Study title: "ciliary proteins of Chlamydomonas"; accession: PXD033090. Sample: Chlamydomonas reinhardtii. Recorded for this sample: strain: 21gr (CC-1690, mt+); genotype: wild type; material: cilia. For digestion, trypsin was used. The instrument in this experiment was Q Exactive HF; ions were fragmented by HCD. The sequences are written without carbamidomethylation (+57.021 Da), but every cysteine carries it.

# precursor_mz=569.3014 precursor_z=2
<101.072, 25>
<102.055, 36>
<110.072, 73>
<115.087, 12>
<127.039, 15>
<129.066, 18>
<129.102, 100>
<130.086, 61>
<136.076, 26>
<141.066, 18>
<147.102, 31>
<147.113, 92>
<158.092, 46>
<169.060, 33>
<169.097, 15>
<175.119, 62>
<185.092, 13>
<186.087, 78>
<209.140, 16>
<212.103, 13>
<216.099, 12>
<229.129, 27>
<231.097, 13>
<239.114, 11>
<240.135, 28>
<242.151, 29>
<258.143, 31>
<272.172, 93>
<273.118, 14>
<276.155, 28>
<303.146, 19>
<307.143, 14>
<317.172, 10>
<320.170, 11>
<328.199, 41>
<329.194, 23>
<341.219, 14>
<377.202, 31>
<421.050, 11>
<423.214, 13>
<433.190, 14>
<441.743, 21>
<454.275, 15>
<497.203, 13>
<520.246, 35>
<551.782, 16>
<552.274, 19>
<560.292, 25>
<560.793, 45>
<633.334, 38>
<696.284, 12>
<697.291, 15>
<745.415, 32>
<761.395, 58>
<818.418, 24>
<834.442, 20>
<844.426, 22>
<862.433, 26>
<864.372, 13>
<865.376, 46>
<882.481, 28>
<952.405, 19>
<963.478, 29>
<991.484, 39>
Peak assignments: y1 = 147.11, y2 = 276.16, y3 = 377.20, y7 = 818.42, b2 = 320.17, b4 = 520.25, b5 = 633.33, b5++ = 317.17, b6 = 761.40, b7 = 862.43, b8 = 991.48, y1-H2O = 129.10, y1-NH3 = 130.09, y2-H2O = 258.14, b2-NH3 = 303.15, b7-H2O = 844.43, b7-NH3++ = 423.21, a7 = 834.44, precursor-H2O++ = 560.29, precursor-NH3++ = 560.79, immonium Q = 101.07, immonium E = 102.06, immonium Y = 136.08
Plausible peptides: {"YRAELQTEK": 0.99}
PTMs: none
Chemical formula: C49H80N14O17
Backbone bonds with an ion: 6 of 8
Protein match: Kinesin motor domain-containing protein (CHLRE_12g546100v5, A0A2K3D6I6)